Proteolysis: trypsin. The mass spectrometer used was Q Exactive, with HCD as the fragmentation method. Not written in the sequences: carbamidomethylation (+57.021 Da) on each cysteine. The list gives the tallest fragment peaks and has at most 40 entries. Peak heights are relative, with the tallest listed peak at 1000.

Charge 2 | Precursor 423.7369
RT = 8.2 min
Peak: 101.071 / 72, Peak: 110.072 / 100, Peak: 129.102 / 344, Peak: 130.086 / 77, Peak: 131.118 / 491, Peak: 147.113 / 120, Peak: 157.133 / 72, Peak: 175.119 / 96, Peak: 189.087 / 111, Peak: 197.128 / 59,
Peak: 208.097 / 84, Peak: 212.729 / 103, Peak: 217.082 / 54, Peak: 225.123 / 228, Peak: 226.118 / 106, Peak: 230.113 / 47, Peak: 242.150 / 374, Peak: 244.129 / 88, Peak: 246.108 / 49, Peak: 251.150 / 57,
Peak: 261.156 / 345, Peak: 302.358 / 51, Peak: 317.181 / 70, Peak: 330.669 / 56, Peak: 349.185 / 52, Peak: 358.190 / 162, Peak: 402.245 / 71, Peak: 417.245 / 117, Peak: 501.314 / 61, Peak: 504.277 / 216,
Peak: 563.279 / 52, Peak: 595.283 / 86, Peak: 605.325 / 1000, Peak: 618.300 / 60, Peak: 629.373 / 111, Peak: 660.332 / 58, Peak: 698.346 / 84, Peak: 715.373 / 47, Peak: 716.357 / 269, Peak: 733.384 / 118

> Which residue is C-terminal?
K = lysine.

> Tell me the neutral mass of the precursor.
That works out to 845.459 Da: (m/z − 1.00728) × 2.

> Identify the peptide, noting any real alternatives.
LQTSGVNK
Estimated probability: 0.99
Alternative assignments: none found

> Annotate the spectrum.
101.071: imm Q, 129.102: y1-18, 130.086: y1-17, 147.113: y1, 189.087: internal TS, 225.123: b2-17, 230.113: internal QT, 242.150: b2, 244.129: y2-17, 246.108: internal TSG, 261.156: y2, 358.190: y7-18^2+, 417.245: y4, 504.277: y5, 605.325: y6, 715.373: y7-18, 716.357: y7-17, 733.384: y7

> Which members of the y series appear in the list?
y1, y2, y4, y5, y6 and y7.

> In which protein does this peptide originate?
S49 family peptidase (sppA, A0A378K8U2), residues 193 to 200 (other genes whose proteins hold it: 5).